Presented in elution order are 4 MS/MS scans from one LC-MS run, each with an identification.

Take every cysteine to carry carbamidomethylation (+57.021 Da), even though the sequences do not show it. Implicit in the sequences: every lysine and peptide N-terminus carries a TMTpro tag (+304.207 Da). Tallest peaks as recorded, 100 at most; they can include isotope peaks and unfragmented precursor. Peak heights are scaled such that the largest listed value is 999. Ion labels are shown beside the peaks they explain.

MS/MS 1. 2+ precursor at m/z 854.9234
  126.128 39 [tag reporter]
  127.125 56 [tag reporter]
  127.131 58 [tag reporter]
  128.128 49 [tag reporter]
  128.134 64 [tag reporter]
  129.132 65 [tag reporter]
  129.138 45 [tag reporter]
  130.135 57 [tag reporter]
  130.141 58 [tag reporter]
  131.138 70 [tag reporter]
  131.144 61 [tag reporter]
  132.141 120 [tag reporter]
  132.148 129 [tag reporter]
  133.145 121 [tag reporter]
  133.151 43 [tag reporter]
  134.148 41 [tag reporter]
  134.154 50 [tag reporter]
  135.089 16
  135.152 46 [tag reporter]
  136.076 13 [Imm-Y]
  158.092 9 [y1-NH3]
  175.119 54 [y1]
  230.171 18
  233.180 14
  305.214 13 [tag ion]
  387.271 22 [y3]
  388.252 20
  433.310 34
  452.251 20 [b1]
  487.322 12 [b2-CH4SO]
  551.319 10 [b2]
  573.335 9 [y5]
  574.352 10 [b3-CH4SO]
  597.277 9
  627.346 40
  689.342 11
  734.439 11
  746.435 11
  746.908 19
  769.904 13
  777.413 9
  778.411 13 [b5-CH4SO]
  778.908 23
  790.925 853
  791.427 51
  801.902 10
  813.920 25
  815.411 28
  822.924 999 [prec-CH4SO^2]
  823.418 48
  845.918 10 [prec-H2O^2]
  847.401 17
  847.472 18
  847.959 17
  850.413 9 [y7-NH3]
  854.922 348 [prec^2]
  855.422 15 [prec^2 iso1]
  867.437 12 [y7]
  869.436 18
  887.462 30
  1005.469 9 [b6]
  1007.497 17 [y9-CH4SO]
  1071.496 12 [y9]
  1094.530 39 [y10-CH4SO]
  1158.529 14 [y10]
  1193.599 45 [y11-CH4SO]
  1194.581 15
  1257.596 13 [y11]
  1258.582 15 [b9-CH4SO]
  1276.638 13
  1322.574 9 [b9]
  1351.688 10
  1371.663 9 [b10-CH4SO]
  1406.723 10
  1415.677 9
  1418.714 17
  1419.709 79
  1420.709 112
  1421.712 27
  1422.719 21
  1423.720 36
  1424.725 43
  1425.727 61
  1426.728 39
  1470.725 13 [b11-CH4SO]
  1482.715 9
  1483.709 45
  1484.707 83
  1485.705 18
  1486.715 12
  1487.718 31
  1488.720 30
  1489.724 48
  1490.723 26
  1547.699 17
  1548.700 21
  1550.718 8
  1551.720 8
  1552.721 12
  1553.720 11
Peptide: M(ox)VSGM(ox)YMGELVR, strong
Molecular formula: C66[13C]7H122N16[15N]2O22S3; Precursor error: +0.2 ppm; Bonds covered: 8 of 11; Organism: Mus musculus

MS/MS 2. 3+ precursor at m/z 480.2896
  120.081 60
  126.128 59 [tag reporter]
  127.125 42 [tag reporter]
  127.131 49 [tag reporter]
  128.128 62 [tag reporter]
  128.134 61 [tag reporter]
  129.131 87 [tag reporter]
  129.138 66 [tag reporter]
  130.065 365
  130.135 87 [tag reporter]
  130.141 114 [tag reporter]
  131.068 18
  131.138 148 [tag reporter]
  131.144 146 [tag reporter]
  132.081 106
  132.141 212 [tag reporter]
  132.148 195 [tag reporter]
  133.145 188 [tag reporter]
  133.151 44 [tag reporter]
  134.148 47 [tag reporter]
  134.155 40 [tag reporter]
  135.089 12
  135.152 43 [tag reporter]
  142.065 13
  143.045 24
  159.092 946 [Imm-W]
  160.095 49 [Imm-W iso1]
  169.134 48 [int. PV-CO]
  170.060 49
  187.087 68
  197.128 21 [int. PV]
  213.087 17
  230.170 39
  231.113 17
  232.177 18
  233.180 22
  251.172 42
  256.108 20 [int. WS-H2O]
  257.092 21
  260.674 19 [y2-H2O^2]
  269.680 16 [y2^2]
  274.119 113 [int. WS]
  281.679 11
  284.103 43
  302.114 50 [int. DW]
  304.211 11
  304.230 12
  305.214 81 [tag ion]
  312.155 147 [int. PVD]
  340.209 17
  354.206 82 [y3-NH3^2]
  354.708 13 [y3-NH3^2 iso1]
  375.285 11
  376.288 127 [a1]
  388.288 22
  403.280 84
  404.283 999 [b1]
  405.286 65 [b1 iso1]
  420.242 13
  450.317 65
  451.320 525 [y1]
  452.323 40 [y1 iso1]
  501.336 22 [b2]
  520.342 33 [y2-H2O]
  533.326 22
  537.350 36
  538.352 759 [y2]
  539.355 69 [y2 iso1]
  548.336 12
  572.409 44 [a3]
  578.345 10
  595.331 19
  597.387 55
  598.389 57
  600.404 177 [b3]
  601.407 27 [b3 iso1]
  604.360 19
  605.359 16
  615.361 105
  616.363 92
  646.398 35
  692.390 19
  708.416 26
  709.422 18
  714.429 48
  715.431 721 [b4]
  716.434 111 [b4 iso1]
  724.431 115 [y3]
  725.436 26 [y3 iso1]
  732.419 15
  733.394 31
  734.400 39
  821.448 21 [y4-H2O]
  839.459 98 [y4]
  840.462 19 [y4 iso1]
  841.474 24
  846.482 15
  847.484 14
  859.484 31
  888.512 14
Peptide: VPVDWSK, very strong
Molecular formula: C55[13C]14H109N11[15N]4O17; Precursor error: -0.5 ppm; Bonds covered: 6 of 6; Organism: Mus musculus

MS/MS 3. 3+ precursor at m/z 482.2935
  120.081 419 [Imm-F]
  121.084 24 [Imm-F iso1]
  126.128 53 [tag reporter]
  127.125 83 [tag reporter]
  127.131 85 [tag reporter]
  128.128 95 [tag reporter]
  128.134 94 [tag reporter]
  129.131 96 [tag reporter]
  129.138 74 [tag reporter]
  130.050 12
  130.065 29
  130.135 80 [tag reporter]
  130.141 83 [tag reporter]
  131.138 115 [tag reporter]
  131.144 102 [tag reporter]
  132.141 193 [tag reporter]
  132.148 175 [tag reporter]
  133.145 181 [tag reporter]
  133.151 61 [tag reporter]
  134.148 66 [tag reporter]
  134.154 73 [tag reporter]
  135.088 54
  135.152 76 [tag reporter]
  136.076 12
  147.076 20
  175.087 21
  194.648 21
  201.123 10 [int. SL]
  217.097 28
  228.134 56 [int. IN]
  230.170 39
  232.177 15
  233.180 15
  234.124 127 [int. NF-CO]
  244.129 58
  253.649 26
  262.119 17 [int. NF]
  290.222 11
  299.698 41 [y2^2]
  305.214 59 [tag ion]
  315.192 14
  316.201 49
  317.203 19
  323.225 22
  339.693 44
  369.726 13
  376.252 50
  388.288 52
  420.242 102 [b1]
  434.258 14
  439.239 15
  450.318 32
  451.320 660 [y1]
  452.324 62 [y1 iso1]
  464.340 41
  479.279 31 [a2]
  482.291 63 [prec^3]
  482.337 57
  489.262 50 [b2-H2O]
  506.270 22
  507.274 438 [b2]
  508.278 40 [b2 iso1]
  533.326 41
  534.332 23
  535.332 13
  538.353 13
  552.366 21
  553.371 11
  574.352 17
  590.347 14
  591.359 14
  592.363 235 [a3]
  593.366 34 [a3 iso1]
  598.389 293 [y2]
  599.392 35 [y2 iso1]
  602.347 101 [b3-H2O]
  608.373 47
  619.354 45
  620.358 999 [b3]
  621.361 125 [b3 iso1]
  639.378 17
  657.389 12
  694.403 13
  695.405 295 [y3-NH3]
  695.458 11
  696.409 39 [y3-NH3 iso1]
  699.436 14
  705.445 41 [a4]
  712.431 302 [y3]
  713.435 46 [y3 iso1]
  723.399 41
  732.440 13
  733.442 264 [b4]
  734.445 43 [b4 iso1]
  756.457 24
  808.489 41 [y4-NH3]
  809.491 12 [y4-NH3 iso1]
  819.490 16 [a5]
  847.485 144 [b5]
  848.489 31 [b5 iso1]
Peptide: DSLINFK, very strong
Molecular formula: C54[13C]14H111N11[15N]4O18; Precursor error: +0.3 ppm; Bonds covered: 6 of 6; Organism: Mus musculus

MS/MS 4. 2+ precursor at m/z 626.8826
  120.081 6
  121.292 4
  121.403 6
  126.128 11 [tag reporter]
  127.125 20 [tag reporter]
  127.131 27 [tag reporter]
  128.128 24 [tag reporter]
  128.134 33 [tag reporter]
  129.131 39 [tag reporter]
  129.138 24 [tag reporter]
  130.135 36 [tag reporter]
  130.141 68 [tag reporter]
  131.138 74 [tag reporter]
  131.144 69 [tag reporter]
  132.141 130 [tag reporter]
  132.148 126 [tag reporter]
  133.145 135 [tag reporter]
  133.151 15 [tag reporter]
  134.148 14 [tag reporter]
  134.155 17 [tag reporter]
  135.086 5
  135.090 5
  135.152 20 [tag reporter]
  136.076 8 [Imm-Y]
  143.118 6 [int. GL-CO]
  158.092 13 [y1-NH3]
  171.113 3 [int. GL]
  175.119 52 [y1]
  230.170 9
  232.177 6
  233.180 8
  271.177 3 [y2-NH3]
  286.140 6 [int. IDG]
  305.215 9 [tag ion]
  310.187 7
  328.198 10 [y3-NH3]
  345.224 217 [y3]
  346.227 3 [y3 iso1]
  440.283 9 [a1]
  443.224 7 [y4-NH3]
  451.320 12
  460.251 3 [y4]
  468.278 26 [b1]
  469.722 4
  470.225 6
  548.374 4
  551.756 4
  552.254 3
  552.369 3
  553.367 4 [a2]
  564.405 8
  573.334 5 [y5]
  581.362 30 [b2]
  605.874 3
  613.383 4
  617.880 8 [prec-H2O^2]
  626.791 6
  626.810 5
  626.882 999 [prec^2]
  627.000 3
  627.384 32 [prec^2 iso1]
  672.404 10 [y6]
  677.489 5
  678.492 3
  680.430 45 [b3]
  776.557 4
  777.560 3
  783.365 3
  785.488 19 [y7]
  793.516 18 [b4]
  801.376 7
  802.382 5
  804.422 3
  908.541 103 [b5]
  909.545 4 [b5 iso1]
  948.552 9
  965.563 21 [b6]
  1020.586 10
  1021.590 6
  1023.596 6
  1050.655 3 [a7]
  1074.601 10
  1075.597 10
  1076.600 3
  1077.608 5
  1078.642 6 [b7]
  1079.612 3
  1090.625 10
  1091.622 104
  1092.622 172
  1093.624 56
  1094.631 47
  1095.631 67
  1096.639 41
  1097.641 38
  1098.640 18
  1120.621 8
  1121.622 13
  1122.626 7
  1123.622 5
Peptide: YIVIDGLR, very strong
Molecular formula: C52[13C]7H98N12[15N]2O15; Precursor error: -0.4 ppm; Bonds covered: 7 of 7; Organism: Mus musculus

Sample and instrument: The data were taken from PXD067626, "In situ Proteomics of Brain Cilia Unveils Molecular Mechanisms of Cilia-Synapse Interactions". Source organism: Mus musculus. The sample: extract: streptavidin-enriched biotinylated proteins; fraction: fraction 8. The peptides result from digestion with trypsin. Fragmentation used: HCD.